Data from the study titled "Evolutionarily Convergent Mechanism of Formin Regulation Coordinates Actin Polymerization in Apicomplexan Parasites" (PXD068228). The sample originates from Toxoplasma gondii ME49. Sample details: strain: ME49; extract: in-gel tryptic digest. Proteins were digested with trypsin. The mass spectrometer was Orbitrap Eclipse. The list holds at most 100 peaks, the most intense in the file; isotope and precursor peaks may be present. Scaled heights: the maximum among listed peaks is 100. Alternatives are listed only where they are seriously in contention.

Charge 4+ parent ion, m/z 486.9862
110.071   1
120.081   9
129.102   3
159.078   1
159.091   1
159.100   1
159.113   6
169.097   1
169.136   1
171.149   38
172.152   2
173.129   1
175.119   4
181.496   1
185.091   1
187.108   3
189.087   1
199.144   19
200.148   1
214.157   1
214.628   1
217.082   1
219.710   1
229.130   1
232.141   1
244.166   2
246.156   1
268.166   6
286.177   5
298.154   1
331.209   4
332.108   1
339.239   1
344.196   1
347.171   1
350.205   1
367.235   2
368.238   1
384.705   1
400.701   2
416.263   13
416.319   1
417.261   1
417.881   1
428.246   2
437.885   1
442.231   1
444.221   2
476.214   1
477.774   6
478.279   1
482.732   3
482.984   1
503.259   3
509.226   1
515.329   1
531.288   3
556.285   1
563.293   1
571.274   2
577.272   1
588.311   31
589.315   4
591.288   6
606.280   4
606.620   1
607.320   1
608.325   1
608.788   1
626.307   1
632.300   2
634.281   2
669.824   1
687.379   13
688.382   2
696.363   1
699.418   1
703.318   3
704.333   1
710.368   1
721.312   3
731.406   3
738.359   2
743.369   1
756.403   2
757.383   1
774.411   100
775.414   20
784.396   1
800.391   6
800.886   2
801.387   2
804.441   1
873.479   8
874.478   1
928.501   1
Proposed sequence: KSEDFSHWKPAEGDGVR - 0.90
Modifications: none; Formula: C85H125N25O28; Calculated mass: 1943.9126 Da; Bonds covered: 10 of 16; Source protein: RING-type E3 ubiquitin transferase (TGME49_261450, S8GLX9); Protein positions: 656-672; Taxon: Toxoplasma gondii; Residues whose order the peaks leave open: E3-D4, F5-S6, H7-W8, P10-A11, G13-D14, G15-V16
Explained peaks: 110.07 [imm(H)]; 120.08 [imm(F)]; 159.09 [imm(W)]; 175.12 [y1+]; 331.21 [y3+]; 400.70 [y8++]; 417.88 [y11+++]; 482.73 [parent-NH3++++]; 482.98 [parent-NH3++++ isotope]; 503.26 [y5+]; 509.23 [b8++]; 577.27 [y15+++]; 606.28 [y16+++]; 606.62 [y16+++ isotope]; 632.30 [y6+]; 743.37 [y13++]; 800.39 [y8+]; 801.39 [y8+ isotope]
Further peaks fit a co-eluting peptide: VVSVGDGIAR (2+), giving 199.14 [b2+]; 246.16 [y2+]; 286.18 [b3+]; 416.26 [y4+]; 531.29 [y5+]; 588.31 [y6+]; 687.38 [y7+]; 774.41 [y8+]; 873.48 [y9+]